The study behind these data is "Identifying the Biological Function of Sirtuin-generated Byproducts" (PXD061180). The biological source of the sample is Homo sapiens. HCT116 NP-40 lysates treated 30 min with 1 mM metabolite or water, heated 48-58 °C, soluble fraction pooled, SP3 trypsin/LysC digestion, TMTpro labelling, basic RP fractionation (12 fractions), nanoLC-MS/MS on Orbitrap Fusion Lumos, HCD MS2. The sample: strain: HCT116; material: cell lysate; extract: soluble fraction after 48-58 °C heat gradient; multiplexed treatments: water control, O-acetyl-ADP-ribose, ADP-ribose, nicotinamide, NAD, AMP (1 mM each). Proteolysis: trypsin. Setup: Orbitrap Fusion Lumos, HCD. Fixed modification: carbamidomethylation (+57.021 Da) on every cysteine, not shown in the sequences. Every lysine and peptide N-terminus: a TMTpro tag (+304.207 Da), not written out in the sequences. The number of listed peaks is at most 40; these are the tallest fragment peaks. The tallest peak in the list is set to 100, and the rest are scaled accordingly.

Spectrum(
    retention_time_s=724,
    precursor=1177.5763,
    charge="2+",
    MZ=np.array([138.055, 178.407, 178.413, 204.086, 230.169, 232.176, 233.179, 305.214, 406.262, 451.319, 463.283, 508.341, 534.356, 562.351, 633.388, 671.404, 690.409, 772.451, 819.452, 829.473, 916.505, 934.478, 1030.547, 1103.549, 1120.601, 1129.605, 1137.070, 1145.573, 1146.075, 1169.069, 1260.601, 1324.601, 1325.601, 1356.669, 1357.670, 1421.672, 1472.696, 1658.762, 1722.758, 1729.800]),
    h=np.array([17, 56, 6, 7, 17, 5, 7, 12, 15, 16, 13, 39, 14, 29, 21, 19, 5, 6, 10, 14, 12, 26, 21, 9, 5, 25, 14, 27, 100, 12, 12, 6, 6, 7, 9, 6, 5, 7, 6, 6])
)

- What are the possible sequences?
  TGVAGEDM[Oxidation]QDNSGTYGK
Estimated probability: 0.99

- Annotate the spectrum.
  508.34 y2+, 562.35 b3+, 1145.57 y8+, 934.48 b7+, 1030.55 y7+, 633.39 b4+, 671.40 y3+, 451.32 y1+, 406.26 b1+, 829.47 y5+, 534.36 a3+, 463.28 b2+, 1169.07 precursor-NH3++, 305.21 cleaved tag, 916.51 y6+, 1260.60 b10-CH4SO+, 819.45 b6+, 1357.67 y10-CH4SO+ M+1, 1356.67 y10-CH4SO+, 1325.60 b10+ M+1, 1324.60 b10+, 772.45 y4+, 690.41 b5+